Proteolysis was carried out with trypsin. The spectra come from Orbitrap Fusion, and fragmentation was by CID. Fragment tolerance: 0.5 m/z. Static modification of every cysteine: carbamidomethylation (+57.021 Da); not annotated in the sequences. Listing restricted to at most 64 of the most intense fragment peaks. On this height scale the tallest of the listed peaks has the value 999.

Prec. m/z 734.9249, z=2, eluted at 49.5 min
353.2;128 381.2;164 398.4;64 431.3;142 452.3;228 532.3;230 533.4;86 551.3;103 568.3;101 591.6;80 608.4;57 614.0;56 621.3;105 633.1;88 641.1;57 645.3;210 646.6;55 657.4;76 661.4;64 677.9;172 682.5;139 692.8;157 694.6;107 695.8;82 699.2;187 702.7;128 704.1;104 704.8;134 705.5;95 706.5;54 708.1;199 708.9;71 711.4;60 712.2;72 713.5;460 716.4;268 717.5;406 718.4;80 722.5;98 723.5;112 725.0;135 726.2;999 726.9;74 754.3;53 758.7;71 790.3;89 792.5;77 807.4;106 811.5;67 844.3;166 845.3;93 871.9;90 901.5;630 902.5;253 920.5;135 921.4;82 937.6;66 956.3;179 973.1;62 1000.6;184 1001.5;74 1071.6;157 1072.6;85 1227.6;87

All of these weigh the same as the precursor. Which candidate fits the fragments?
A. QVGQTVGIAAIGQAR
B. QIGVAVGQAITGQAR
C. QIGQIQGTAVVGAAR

The answer is QIGVAVGQAITGQAR, option B. Matched b and y fragment ions: 2 for A, 13 for B and 3 for C.

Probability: 99%
Labelled peaks:
ion	m/z
b4-NH3	381.2
b4	398.4
y4	431.3
b5-NH3	452.3
y5	532.3
y5 iso1	533.4
b6-NH3	551.3
b6	568.3
b7-NH3	608.4
y6	645.3
y7	716.4
parent-H2O²⁺	726.2
b9-NH3	807.4
y9	901.5
y9 iso1	902.5
b10-NH3	920.5
b10-NH3 iso1	921.4
b10	937.6
y10	1000.6
y10 iso1	1001.5
y11	1071.6
y11 iso1	1072.6
y13	1227.6